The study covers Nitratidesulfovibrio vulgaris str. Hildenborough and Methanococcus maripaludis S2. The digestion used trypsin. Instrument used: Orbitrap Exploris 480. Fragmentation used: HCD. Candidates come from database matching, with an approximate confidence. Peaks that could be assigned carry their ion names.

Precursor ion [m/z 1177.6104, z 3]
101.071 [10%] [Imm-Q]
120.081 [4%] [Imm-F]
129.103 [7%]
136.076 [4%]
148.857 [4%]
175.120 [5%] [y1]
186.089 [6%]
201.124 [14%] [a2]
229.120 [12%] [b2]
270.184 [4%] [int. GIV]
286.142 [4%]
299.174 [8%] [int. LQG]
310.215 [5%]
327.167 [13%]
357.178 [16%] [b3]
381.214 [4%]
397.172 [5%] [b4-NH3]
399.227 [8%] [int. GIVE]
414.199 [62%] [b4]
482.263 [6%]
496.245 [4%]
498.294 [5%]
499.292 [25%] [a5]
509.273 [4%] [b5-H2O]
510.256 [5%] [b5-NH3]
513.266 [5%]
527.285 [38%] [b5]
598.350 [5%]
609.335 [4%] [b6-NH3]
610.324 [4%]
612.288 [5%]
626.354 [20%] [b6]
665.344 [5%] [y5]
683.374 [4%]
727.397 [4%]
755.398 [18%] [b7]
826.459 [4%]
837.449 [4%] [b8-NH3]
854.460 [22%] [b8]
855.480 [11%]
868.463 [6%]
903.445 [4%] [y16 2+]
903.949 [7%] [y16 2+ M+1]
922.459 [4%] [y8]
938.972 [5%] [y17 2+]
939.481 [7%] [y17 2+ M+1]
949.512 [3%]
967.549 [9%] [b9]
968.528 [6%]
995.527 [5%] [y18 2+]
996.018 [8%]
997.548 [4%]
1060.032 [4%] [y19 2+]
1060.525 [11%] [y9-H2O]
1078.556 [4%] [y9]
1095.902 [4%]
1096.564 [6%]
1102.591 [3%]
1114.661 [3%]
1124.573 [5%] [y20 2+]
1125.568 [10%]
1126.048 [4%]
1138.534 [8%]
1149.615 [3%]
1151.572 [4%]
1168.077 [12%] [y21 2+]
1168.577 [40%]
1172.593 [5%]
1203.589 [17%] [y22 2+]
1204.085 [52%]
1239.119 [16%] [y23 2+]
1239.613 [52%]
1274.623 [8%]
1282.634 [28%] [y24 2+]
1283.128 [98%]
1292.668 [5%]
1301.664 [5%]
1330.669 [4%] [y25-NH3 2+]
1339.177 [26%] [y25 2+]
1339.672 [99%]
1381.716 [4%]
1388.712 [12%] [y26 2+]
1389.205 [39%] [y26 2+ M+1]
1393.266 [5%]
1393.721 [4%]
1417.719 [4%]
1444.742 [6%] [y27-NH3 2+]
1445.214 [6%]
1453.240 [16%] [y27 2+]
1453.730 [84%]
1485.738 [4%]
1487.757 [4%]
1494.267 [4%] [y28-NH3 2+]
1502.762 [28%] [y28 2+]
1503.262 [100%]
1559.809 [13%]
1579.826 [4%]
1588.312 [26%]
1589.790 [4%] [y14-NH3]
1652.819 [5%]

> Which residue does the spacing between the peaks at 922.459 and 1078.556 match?
The two peaks differ by 156.097; this matches arginine (R), residue mass 156.101.

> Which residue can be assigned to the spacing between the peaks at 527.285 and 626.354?
The gap equals 99.069 and corresponds to valine (V), which has a residue mass of 99.068.

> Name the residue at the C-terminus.
Arginine, i.e. R.

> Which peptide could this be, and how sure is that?
DLQGIVEVISAASEELAAQIEQASRGAEFQSQR
Conf.: high, 90%

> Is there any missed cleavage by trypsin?
1; cleavage was missed after R25.

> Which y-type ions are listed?
y1, y5, y8, y9, y16, y17, y18, y19, y20, y21, y22, y23, y24, y25, y26, y27 and y28.